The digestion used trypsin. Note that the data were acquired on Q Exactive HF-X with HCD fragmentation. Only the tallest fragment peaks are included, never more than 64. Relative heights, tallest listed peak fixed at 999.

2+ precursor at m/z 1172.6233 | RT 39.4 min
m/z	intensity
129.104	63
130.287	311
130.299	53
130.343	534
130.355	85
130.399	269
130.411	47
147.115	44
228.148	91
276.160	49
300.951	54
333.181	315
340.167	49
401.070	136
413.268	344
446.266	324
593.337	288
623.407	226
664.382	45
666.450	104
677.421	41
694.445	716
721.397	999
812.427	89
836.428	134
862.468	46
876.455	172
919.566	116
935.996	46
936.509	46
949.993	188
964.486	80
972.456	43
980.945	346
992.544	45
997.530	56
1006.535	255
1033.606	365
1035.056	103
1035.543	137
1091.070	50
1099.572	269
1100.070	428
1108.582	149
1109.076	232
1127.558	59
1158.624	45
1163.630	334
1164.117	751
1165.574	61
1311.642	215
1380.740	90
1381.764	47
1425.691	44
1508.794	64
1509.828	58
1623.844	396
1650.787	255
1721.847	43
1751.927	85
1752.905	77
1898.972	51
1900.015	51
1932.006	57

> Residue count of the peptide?
Number of residues: 23.

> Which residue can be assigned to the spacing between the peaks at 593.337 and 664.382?
The spacing comes out at 71.045. That corresponds to alanine (A), residue mass 71.037.

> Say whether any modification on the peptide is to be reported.
None.

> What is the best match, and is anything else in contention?
RAGKPLAPGANPSYQDGAFLGEK [confident, 99%]

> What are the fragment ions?
129.104: y1-H2O, 147.115: y1, 228.148: b2, 276.160: y2, 333.181: y3, 340.167: int(PGAN), 413.268: b4, 446.266: y4, 593.337: y5, 623.407: b6, 664.382: y6, 666.450: a7, 677.421: b7-NH3, 694.445: b7, 721.397: y7, 812.427: b16^2, 836.428: y8, 876.455: b18^2, 919.566: b10, 949.993: b19^2, 964.486: y9, 997.530: b20-H2O^2, 1006.535: b20^2, 1033.606: b11, 1035.056: b21^2, 1099.572: b22^2, 1100.070: b22^2 13C, 1127.558: y10, 1163.630: prec-H2O^2, 1164.117: prec-NH3^2, 1311.642: y12, 1380.740: b14, 1425.691: y13, 1623.844: b16, 1650.787: y16, 1721.847: y17, 1751.927: b18, 1898.972: b19

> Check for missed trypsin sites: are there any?
1: after R1.